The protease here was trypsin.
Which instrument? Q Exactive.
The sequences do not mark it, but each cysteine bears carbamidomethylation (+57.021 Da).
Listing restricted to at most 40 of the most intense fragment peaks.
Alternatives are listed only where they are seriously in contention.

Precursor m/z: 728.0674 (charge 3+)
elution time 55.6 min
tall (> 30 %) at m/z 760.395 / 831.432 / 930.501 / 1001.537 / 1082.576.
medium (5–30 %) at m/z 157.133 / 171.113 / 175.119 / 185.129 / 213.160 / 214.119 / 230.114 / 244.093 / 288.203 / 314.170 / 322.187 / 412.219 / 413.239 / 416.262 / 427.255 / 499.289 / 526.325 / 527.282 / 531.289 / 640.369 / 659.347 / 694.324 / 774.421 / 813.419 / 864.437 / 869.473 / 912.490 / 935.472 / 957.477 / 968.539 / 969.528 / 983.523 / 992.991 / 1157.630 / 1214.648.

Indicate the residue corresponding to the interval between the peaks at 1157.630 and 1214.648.
Here the gap is 57.018, a match for glycine (G) with its residue mass of 57.021.

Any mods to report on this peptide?
No.

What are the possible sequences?
LAAGDVITQVGGVAVATQDQLR, 0.99

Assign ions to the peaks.
* 175.119 = y1 +R
* 288.203 = y2 +L
* 416.262 = y3 +Q
* 531.289 = y4 +D
* 659.347 = y5 +Q
* 760.395 = y6 +T
* 831.432 = y7 +A
* 930.501 = y8 +V
* 1001.537 = y9 +A
* 1157.630 = y11 +GV
* 1214.648 = y12 +G
* 185.129 = b2 +LA
* 527.282 = b6
* 640.369 = b7 +I
* 869.473 = b9 +TQ
* 968.539 = b10 +V
* 1082.576 = b12 +GG
* 813.419 = y7-H2O
* 912.490 = y8-H2O
* 983.523 = y9-H2O
* 157.133 = a2
* 499.289 = a6
* 171.113 = int. VA
* 213.160 = int. VI
* 214.119 = int. VGG
* 230.114 = int. TQ
* 244.093 = int. QD

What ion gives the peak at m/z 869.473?
m/z 869.473 corresponds to b9, i.e. the first 9 residues (LAAGDVITQ), charge 1+.

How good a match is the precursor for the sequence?
Calculated m/z: 728.0657; error: +2.3 ppm.